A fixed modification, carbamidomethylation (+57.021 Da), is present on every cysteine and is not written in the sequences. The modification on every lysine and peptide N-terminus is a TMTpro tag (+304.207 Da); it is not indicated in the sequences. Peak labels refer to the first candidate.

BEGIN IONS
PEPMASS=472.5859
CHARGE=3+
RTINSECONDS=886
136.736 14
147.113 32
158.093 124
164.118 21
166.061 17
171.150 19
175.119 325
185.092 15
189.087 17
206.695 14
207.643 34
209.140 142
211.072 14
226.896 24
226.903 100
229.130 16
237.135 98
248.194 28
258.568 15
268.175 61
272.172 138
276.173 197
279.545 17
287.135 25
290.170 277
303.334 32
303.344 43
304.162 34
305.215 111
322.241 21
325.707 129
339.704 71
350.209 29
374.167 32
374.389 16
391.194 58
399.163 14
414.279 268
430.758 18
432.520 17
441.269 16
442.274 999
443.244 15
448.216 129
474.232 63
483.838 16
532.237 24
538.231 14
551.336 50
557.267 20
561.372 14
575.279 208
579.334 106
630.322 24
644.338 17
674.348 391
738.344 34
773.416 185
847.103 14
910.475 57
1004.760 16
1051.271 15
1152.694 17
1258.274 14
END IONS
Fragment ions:
| m/z | ion |
|---|---|
| 175.119 | y1 +R |
| 304.162 | y2 +E |
| 391.194 | y3 +S |
| 538.231 | y4 +M(ox) |
| 738.344 | y6 +VT |
| 442.274 | b1 +H |
| 579.334 | b2 +H |
| 290.170 | b2^2+ |
| 339.704 | b3^2+ +V |
| 158.093 | y1-17 |
| 287.135 | y2-17 |
| 374.167 | y3-17 |
| 474.232 | y4-64 |
| 575.279 | y5-64 |
| 674.348 | y6-64 |
| 773.416 | y7-64 |
| 910.475 | y8-64 |
| 430.758 | b5-18^2+ |
| 414.279 | a1 |
| 551.336 | a2 |
| 209.140 | int(HV-28) |
| 237.135 | int(HV) |
| 305.215 | intact tag |
Putative IDs: {"HHVVTM(ox)SER": "99%"}
Theoretical neutral mass: 1414.7312 Da; Precursor error: +3.3 ppm; Share of listed intensity explained: 72%; Backbone bonds with an ion: 7 of 8; Protein match: Dystonin (Dst, A0A8I5ZQD4); Protein positions: 467-475; Measured neutral mass: 1414.736 Da; Residues the ladder does not order: V4-T5

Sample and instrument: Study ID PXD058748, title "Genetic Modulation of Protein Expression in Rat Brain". Species: Rattus norvegicus. Sample conditions: material: whole brain. Peptides were produced with trypsin as the protease. MS/MS on Orbitrap Fusion, fragmentation by HCD.